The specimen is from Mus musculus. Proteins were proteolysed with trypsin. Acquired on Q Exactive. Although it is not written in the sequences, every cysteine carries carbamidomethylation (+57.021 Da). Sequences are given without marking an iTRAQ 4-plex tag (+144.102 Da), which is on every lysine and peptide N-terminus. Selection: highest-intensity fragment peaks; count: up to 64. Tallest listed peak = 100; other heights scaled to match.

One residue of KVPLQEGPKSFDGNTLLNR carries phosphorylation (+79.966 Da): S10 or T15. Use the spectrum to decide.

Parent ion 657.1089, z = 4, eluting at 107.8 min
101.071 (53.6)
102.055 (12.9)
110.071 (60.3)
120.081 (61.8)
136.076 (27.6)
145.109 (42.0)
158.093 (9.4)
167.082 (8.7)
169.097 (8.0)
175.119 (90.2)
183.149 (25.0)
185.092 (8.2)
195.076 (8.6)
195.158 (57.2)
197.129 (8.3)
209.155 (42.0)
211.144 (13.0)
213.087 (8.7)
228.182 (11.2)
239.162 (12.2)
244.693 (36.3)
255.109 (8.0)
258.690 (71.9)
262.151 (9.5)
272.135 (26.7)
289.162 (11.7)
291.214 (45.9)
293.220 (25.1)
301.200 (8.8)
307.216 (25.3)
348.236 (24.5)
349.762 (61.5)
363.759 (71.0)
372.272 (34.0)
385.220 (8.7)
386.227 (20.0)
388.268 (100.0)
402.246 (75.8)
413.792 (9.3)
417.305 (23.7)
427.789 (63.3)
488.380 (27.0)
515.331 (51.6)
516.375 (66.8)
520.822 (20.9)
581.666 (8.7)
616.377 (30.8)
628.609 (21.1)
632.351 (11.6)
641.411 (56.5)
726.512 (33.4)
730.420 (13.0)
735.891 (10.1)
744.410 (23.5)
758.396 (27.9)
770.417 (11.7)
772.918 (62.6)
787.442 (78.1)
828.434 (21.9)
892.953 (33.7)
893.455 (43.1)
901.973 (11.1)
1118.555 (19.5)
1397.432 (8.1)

Ion(s) y5 at 616.377, y6 at 730.420 and y7 at 787.442: match for S10, no match for T15. KVPLQEGPKS(ph)FDGNTLLNR, with S10 as the site.

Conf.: 99%
Assigned peaks: y1 = 175.12; y2 = 289.16; y3 = 402.25; y4 = 515.33; y5 = 616.38; y6 = 730.42; y7 = 787.44; b1 = 417.31; b1^2 = 209.16; b2 = 516.38; b2^2 = 258.69; b3^2 = 307.22; b4 = 726.51; b4^2 = 363.76; b5^2 = 427.79; b7^2 = 520.82; y1-NH3 = 158.09; y2-NH3 = 272.14; y3-NH3 = 385.22; y7-NH3 = 770.42; y10-H3PO4 = 1118.56; y12-H3PO4^2 = 744.41; y13-H3PO4^2 = 772.92; a2 = 488.38; internal PL-CO = 183.15; internal VP = 197.13; internal PL = 211.14; imm(Q) = 101.07; imm(E) = 102.06; imm(F) = 120.08; whole tag = 145.11